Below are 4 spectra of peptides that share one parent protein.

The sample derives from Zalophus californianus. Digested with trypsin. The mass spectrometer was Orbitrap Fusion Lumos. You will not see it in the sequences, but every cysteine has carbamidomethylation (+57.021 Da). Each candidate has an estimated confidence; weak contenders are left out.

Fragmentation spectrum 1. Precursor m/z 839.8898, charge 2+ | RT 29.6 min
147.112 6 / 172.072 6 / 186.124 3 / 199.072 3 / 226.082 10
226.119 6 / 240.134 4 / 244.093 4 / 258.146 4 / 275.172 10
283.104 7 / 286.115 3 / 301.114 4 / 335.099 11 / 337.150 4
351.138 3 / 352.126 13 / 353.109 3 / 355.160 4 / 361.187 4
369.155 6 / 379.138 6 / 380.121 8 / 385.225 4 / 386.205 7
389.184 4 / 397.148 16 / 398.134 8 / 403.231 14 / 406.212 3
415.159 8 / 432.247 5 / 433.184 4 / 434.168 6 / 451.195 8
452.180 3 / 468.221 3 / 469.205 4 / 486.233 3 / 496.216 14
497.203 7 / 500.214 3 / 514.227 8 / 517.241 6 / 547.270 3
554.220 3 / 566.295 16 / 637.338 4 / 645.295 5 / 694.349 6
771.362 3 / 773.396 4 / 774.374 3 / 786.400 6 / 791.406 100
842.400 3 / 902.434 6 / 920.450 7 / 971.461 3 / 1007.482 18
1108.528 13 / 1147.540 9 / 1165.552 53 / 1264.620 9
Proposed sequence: ENGNVGTSEPGAYQGAK
Certainty: 99%
Assigned peaks:
y1: 147.11
internal-NG: 172.07
b2-H2O: 226.08
internal-PGA: 226.12
b2: 244.09
y3-NH3: 258.15
y3: 275.17
b3-H2O: 283.10
internal-NGN: 286.12
b3: 301.11
internal-EPGA: 355.16
y4-NH3: 386.21
internal-PGAY: 389.18
b4-H2O: 397.15
b4-NH3: 398.13
y4: 403.23
b4: 415.16
a5: 486.23
b5-H2O: 496.22
b5-NH3: 497.20
b5: 514.23
internal-PGAYQ: 517.24
b6-NH3: 554.22
y5: 566.30
y6: 637.34
y7: 694.35
y8-NH3: 774.37
y8: 791.41
y9-H2O: 902.43
y9: 920.45
y10: 1007.48
y11: 1108.53
y12-H2O: 1147.54
y12: 1165.55
y13: 1264.62
Further peaks fit a co-eluting peptide: KGDAQAAEAEANEKDEAPAADGVEK, 3+, precursor 838.73. Ions: b2 186.12, y4 432.25, y5 547.27, b8 771.36, y8 786.40, b9 842.40

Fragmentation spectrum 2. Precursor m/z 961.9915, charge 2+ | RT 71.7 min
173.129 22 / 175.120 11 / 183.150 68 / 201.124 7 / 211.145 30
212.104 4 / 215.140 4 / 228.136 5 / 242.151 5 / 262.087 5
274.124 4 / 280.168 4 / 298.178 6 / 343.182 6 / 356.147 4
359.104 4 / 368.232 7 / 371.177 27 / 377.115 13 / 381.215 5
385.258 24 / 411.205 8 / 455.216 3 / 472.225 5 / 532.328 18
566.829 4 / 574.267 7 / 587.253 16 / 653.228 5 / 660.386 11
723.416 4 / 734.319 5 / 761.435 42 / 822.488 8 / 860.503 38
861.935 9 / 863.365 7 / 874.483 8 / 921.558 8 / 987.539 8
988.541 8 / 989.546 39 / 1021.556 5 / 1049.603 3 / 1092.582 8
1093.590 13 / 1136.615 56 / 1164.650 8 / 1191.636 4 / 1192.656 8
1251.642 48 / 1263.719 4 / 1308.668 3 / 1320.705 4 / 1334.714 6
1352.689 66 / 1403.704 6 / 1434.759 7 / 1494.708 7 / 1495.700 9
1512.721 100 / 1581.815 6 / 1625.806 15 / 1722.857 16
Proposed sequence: SIPICTDFEVTQFPLR
Certainty: 99%
Assigned peaks:
a2: 173.13
y1: 175.12
internal-IP-CO: 183.15
b2: 201.12
internal-IP: 211.15
internal-CT: 262.09
internal-IC: 274.12
b3-H2O: 280.17
b3: 298.18
internal-CTD-H2O: 359.10
y3-NH3: 368.23
internal-PIC: 371.18
internal-CTD: 377.12
y3: 385.26
internal-PICT: 472.23
y4: 532.33
internal-PICTD: 587.25
y5: 660.39
internal-PICTDF: 734.32
y6: 761.44
y7: 860.50
y14++: 861.94
y8: 989.55
y9: 1136.62
y10: 1251.64
y11: 1352.69
y12-H2O: 1494.71
y12-NH3: 1495.70
y12: 1512.72
y13: 1625.81
y14: 1722.86
Further peaks fit a co-eluting peptide: RPLIDQVVQTALSETQDPEEVSVTVK, 3+, precursor 961.18. Ions: b6 723.42, b7 822.49, b8 921.56, y9 987.54

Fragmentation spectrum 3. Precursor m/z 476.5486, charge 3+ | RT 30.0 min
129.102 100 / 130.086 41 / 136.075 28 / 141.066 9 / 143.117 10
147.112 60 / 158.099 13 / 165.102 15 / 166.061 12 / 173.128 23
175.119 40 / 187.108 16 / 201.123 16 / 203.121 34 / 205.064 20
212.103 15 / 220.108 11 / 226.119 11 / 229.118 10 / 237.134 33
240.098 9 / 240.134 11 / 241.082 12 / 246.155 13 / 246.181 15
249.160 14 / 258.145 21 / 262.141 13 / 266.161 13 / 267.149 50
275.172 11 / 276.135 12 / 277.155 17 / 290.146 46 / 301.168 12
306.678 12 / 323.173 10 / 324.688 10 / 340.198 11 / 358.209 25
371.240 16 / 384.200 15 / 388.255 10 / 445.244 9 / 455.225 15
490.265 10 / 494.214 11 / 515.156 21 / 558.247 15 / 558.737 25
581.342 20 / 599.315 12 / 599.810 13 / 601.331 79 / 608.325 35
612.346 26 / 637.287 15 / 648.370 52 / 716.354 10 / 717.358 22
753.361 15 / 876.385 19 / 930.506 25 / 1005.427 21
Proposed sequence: FFQECDPNKDK
Certainty: 99%
Assigned peaks:
y1-H2O: 129.10
y1-NH3: 130.09
y1: 147.11
y3-NH3++: 187.11
y2: 262.14
a2: 267.15
y5++: 301.17
internal-PNK: 340.20
internal-DPNK: 455.23
y8-H2O++: 494.21
y9-H2O++: 558.25
y9-NH3++: 558.74
y5: 601.33
y6: 716.35
y7: 876.39
y8: 1005.43

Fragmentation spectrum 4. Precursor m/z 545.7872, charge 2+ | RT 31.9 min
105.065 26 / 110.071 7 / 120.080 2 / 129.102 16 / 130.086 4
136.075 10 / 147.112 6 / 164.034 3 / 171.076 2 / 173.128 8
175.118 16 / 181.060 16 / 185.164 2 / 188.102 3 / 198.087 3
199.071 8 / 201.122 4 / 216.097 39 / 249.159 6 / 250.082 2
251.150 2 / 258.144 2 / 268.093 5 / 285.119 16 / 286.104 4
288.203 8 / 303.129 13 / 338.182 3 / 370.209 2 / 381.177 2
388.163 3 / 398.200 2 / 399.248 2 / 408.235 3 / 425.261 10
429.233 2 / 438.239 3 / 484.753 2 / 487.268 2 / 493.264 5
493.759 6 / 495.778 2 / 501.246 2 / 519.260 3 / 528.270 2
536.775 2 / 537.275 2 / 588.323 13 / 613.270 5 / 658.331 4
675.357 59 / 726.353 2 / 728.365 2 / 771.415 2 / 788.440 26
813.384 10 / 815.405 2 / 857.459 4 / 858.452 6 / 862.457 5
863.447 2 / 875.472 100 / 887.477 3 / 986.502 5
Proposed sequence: SQSISYHLR
Certainty: 99%
Assigned peaks:
immonium H: 110.07
immonium Y: 136.08
internal-SI-CO: 173.13
y1: 175.12
a2: 188.10
b2-H2O: 198.09
b2-NH3: 199.07
internal-SI: 201.12
b2: 216.10
internal-HL: 251.15
b3-H2O: 285.12
b3-NH3: 286.10
y2: 288.20
b3: 303.13
y5++: 338.18
internal-SYH: 388.16
b4-H2O: 398.20
y3-NH3: 408.24
y3: 425.26
y7-H2O++: 429.23
y7++: 438.24
y8-H2O++: 493.26
y8-NH3++: 493.76
internal-ISYH: 501.25
p-H2O++: 536.78
p-NH3++: 537.28
y4: 588.32
y5-NH3: 658.33
y5: 675.36
y6-NH3: 771.42
y6: 788.44
y7-H2O: 857.46
y7-NH3: 858.45
y7: 875.47
y8-NH3: 986.50

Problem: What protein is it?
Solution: SPARC-like protein 1 (SPARCL1, A0A6J2DC08).

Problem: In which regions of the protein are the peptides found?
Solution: SQSISYHLR (374-382), ENGNVGTSEPGAYQGAK (394-410), SIPICTDFEVTQFPLR (513-528), FFQECDPNKDK (632-642).

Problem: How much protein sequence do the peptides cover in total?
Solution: That is 53 of 666 residues, so 8%.